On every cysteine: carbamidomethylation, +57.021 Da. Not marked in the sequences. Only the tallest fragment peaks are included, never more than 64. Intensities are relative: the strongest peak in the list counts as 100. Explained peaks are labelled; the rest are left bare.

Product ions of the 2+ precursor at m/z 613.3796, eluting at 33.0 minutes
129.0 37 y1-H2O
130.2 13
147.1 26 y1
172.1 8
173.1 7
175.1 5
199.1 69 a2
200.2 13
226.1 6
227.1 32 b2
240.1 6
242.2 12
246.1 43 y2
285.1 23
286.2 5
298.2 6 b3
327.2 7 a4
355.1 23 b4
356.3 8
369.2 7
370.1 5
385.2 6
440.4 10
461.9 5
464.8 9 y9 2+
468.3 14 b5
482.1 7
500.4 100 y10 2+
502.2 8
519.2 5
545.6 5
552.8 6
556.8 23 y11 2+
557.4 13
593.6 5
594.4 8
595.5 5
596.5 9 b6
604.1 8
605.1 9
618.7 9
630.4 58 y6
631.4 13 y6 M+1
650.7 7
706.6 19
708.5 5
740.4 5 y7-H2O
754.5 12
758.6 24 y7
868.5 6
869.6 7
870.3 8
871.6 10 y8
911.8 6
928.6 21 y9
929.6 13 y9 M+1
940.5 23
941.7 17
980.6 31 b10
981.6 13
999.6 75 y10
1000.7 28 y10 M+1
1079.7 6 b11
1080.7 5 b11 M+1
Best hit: LIAGLKPGTEVK
Confidence: almost certain, 99%
Mods: none; Calculated mass: 1224.7442 Da; Error: +0.4 ppm; Intensity explained: 66%; Bond coverage: 8 of 11; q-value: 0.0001; Observed mass: 1224.745 Da; Stretches of unproven order: P7-E10

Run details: The sample was sourced from Methylorubrum extorquens PA1. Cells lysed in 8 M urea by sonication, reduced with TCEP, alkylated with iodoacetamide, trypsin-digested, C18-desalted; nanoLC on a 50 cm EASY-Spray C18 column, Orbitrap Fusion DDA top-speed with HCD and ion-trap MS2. Sample details: strain: PA1; material: bacterial cells; setting: in planta (Arabidopsis thaliana phyllosphere). The proteins were cleaved with trypsin. Fragment spectra were generated by HCD and measured on Orbitrap Fusion. Expect fragment mass errors of up to 0.5 m/z.